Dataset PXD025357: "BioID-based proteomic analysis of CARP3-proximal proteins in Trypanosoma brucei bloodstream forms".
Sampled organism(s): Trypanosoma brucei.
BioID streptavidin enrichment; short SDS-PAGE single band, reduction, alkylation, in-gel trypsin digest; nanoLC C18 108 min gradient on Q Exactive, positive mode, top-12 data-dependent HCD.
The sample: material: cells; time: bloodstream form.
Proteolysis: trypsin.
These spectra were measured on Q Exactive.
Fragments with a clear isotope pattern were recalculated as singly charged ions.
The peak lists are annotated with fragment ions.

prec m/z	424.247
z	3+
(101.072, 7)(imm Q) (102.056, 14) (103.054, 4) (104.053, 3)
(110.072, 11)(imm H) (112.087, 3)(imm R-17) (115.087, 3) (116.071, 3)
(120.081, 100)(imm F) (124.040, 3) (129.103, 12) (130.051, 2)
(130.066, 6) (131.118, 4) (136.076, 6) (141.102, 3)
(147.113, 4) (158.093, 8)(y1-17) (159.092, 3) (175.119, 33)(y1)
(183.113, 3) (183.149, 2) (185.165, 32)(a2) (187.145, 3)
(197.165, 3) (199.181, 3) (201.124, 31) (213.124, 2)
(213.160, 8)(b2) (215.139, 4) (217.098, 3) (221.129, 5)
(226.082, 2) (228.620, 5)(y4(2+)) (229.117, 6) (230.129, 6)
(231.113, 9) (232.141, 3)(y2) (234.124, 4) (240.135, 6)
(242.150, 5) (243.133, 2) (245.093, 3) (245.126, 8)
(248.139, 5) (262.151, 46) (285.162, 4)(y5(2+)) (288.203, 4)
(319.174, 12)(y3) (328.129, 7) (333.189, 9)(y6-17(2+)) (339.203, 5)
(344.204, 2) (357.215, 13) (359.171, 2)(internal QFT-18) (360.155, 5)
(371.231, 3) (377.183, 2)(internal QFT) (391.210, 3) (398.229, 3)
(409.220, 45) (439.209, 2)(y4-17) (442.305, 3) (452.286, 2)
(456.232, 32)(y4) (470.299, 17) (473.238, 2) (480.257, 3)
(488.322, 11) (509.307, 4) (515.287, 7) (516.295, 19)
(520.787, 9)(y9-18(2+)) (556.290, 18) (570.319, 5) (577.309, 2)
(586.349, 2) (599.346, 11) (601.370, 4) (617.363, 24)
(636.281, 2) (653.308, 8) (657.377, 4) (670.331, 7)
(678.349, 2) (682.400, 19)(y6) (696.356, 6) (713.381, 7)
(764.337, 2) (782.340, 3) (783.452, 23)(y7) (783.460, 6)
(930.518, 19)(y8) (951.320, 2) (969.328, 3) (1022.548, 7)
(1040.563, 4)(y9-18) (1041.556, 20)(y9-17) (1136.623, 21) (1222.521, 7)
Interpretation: VLQFTLLHSGR (confidence 99%)
Modifications: none
Cleavages seen: 9 of 10
Source protein: Uncharacterized protein (Tb10.70.1030, Q38B16)
Location: 148-158
Observed mass: 1269.719 Da
Residues whose order the peaks leave open: V1-L2